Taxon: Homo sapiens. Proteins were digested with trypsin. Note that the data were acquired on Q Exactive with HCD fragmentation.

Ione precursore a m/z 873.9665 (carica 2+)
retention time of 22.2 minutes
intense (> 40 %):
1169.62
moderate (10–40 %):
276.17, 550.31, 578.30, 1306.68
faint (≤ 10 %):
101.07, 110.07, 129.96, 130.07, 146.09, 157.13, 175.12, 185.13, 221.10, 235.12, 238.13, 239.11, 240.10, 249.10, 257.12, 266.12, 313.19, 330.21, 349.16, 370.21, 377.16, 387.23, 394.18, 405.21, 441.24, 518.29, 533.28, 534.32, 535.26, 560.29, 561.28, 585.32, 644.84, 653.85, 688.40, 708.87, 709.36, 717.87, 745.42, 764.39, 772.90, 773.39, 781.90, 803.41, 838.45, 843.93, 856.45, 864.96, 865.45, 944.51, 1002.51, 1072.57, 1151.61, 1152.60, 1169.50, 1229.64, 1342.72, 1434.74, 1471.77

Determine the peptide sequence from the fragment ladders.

Taking the precursor at m/z 873.9665 with its charge of 2+, we get a neutral mass of 1745.918 Da.

From a start of water plus a proton (19.018), the y ions read from the C-terminal end:
y1 175.12: +156.10 = R
y2 276.17: +101.05 = T
y3 405.21: +129.04 = E
y4 518.29: +113.08 = L/I
y6 688.40: +170.11 = a gap (could be A + V, or G + L/I, in either order)
y7 745.42: +57.02 = G
y9 944.51: +199.09 = a gap (could be A + Q, in either order)
y10 1072.57: +128.06 = Q
y11 1169.62: +97.05 = P
y12 1306.68: +137.06 = H
y13 1434.74: +128.06 = Q
From the end of the y ladder to the whole peptide (MH+): 312.19 = tentatively R + R

b ions read from the N-terminal end; the starting point is a proton (1.007):
b2 185.13: +184.12 = a gap (could be A + L/I, in either order)
b3 313.19: +128.06 = Q
b4 441.24: +128.05 = Q
b5 578.30: +137.06 = H
b7 803.41: +225.11 = a gap (could be P + Q, in either order)
b9 1002.51: +199.10 = a gap (could be A + Q, in either order)
b? 1229.64: +227.13 = a gap (could be A + R, or L/I + N, or Q + V, in either order)
b? 1342.72: +113.08 = L/I
b? 1471.77: +129.05 = E
Whole peptide (MH+, less water) minus the last b ion: 257.15 = a gap (could be E + K, or R + T, in either order)

From these steps alone: [184.12]QQHPQ[199.10]G[170.11]LETR. Each L may be isoleucine.

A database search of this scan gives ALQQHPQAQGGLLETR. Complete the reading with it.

- AL: calculated 184.121, observed 184.12
- AQ: calculated 199.096, observed 199.10
- GL: calculated 170.106, observed 170.11
Whole peptide: calculated 1745.917 Da, measured 1745.918.

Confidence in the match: 99%
Peaks accounted for: 175.12: y1+ | 276.17: y2+ | 405.21: y3+ | 518.29: y4+ | 688.40: y6+ | 745.42: y7+ | 944.51: y9+ | 1072.57: y10+ | 1169.62: y11+ | 585.32: y11++ | 1306.68: y12+ | 653.85: y12++ | 1434.74: y13+ | 717.87: y13++ | 781.90: y14++ | 838.45: y15++ | 185.13: b2+ | 313.19: b3+ | 441.24: b4+ | 578.30: b5+ | 803.41: b7+ | 1002.51: b9+ | 1229.64: b12+ | 1342.72: b13+ | 1471.77: b14+ | 1151.61: y11-H2O+ | 1152.60: y11-NH3+ | 644.84: y12-H2O++ | 708.87: y13-H2O++ | 709.36: y13-NH3++ | 772.90: y14-H2O++ | 773.39: y14-NH3++ | 560.29: b5-H2O+ | 561.28: b5-NH3+ | 856.45: b8-H2O+ | 157.13: a2+ | 550.31: a5+ | 864.96: precursor-H2O++ | 865.45: precursor-NH3++ | 235.12: internal HP | 238.13: internal QH-CO | 257.12: internal QQ | 266.12: internal QH | 370.21: internal LQQ | 394.18: internal QQH | 101.07: immonium Q | 110.07: immonium H